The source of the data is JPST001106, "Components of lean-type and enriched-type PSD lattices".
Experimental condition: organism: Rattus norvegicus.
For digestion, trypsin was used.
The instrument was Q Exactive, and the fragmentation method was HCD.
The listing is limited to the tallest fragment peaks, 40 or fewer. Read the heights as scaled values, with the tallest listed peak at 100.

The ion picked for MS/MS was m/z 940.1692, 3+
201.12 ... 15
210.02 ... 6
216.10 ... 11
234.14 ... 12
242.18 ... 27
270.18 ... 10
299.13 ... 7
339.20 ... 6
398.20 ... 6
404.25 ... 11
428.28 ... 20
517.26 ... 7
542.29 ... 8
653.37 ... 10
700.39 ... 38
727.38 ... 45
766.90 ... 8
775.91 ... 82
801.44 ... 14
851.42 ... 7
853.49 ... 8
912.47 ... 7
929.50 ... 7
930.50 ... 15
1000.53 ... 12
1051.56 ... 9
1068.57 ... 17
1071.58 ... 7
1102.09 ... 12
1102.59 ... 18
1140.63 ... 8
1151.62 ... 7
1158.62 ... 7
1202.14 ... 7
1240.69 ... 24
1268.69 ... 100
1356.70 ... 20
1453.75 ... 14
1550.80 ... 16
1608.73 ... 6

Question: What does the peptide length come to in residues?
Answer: The peptide is 28 residues long.

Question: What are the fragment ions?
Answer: 234.14 y2, 404.25 y4, 700.39 y7, 801.44 y8, 929.50 y9, 1000.53 y10, 1071.58 y11, 1356.70 y14, 1453.75 y15, 727.38 y15^2+, 1550.80 y16, 775.91 y16^2+, 1051.56 y21^2+, 1102.09 y22^2+, 1151.62 y23^2+, 1202.14 y24^2+, 201.12 b2, 517.26 b5, 930.50 b9, 1140.63 b11, 1268.69 b12, 766.90 y16-H2O^2+, 398.20 b4-H2O, 912.47 b9-H2O, 1240.69 a12, 216.10 SQ internal, 339.20 PLQ internal, 1102.59 y22^2+ iso1

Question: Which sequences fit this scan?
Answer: SISQTVTGRPLQPPPTSAAQTPAQGLSK
Confidence: secure
Also possible: -

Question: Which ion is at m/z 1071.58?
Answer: You are looking at y11 at m/z 1071.58, which corresponds to the last 11 residues (AAQTPAQGLSK), charge 1+.

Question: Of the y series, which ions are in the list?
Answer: y2, y4, y7, y8, y9, y10, y11, y14, y15, y16, y21, y22, y23 and y24.